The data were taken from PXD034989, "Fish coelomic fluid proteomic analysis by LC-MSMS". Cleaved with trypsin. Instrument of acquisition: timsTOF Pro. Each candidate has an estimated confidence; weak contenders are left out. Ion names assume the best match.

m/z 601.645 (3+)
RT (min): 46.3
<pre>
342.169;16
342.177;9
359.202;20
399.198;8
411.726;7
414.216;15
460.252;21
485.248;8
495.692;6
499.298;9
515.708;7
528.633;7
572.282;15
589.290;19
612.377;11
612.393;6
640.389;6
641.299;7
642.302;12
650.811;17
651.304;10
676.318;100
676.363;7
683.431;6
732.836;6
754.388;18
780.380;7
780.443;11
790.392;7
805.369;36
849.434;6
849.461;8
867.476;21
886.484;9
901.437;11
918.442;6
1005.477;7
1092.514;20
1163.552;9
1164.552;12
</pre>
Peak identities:
y3-NH3: 342.177
y3: 359.202
int(IYH): 414.216
y4: 460.252
int(IYHA): 485.248
y5: 589.290
b5: 640.389
y12-NH3^2: 642.302
y12^2: 650.811
y6: 676.318
y14-NH3^2: 780.380
b7-H2O: 780.443
y7: 805.369
b8-H2O: 867.476
y8-NH3: 901.437
y8: 918.442
y9: 1005.477
y10: 1092.514
y11: 1163.552
y11+i: 1164.552
Hits:
- LLIYHASSLESETPSR (99%)
Modified residues: none | Chemical formula: C79H127N21O27 | Observed mass: 1801.913 Da | Stretches of unproven order: L1-Y4, P14-R16